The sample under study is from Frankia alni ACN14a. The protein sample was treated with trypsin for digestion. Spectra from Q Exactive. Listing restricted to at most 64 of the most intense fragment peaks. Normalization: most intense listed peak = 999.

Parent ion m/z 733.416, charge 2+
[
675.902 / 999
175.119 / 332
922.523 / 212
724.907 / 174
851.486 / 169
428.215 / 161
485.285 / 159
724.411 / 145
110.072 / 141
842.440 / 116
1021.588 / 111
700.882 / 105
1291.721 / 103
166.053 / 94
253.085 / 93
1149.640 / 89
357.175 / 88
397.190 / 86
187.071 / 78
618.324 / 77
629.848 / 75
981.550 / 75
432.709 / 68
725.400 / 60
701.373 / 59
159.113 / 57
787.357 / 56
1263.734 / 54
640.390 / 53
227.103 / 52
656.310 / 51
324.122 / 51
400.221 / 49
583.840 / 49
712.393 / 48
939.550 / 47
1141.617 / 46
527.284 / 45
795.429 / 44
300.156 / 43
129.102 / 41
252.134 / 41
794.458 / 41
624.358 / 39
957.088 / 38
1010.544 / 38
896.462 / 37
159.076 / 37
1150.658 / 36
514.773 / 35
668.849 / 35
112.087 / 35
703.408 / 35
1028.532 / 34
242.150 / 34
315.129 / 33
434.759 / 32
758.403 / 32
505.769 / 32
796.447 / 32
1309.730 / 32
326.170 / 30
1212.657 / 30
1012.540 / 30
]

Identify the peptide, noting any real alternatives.
DALGAVAGGIRPAAAR (firm)

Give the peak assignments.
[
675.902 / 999 y15(2+)
175.119 / 332 y1
922.523 / 212 y10-17
724.907 / 174 prec-17(2+)
851.486 / 169 y9-17
428.215 / 161 b5
485.285 / 159 y5
724.411 / 145 prec-18(2+)
110.072 / 141 n/a
842.440 / 116 n/a
1021.588 / 111 y11-17
700.882 / 105 n/a
1291.721 / 103 b15
166.053 / 94 n/a
253.085 / 93 n/a
1149.640 / 89 b13
357.175 / 88 b4
397.190 / 86 n/a
187.071 / 78 b2
618.324 / 77 n/a
629.848 / 75 n/a
981.550 / 75 b11
432.709 / 68 n/a
725.400 / 60 n/a
701.373 / 59 n/a
159.113 / 57 n/a
787.357 / 56 n/a
1263.734 / 54 n/a
640.390 / 53 y14(2+)
227.103 / 52 n/a
656.310 / 51 n/a
324.122 / 51 n/a
400.221 / 49 a5
583.840 / 49 y13(2+)
712.393 / 48 n/a
939.550 / 47 y10
1141.617 / 46 n/a
527.284 / 45 b6
795.429 / 44 n/a
300.156 / 43 b3
129.102 / 41 n/a
252.134 / 41 n/a
794.458 / 41 y8-17
624.358 / 39 y6-17
957.088 / 38 n/a
1010.544 / 38 n/a
896.462 / 37 n/a
159.076 / 37 a2
1150.658 / 36 n/a
514.773 / 35 n/a
668.849 / 35 n/a
112.087 / 35 imm R-17
703.408 / 35 n/a
1028.532 / 34 n/a
242.150 / 34 internal ALG
315.129 / 33 n/a
434.759 / 32 y9(2+)
758.403 / 32 n/a
505.769 / 32 n/a
796.447 / 32 n/a
1309.730 / 32 n/a
326.170 / 30 n/a
1212.657 / 30 n/a
1012.540 / 30 n/a
]

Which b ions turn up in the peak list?
b2, b3, b4, b5, b6, b11, b13 and b15.

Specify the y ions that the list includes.
y1, y5, y9, y10, y13, y14 and y15.

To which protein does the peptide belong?
[acyl-carrier-protein] S-malonyltransferase (FRAAL5668, Q0RE14), residues 205 to 220.

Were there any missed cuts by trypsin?
It has none.